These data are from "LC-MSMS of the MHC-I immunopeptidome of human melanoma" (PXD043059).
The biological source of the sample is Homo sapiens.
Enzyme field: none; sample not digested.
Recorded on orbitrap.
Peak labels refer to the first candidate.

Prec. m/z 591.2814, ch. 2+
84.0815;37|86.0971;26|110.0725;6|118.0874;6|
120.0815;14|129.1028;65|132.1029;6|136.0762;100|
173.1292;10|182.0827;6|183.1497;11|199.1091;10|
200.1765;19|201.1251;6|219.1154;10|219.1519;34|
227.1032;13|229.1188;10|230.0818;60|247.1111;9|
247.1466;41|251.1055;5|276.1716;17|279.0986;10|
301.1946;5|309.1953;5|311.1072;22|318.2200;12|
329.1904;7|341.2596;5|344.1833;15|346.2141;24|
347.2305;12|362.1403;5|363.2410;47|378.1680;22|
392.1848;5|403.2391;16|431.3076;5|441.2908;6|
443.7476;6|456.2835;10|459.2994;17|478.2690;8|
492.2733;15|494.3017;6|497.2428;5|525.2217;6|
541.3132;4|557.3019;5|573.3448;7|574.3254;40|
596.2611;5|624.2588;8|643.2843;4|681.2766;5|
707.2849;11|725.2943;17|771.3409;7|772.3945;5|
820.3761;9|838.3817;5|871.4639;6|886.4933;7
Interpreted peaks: 84.0815 -> Imm-K-NH3, 86.0971 -> Imm-L/I, 120.0815 -> Imm-F, 132.1029 -> y(1), 136.0762 -> Imm-Y, 201.1251 -> y(2)-H2O, 247.1111 -> b(2)-CH4SO, 311.1072 -> b(2), 329.1904 -> y(5)++, 347.2305 -> y(3), 362.1403 -> int M[+15.9949]VD, 378.1680 -> int VDY, 494.3017 -> y(4), 771.3409 -> b(6)-CH4SO, 772.3945 -> y(6), 871.4639 -> y(7)
Proposed sequence: YM[+15.9949]VDYFKSI
Confidence: 99%
Runners-up: none found
Modifications: oxidation on M2
Elemental formula: C56H80N10O16S
Monoisotopic mass: 1180.5474 Da
Precursor error: +0.7 ppm
Intensity explained: 30%
Bonds covered: 6 of 8
From protein: NPC intracellular cholesterol transporter 1 (NPC1, O15118)
Location: 871-879
Observed mass: 1180.548 Da
Stretches of unproven order: Y1-M2, K7-S8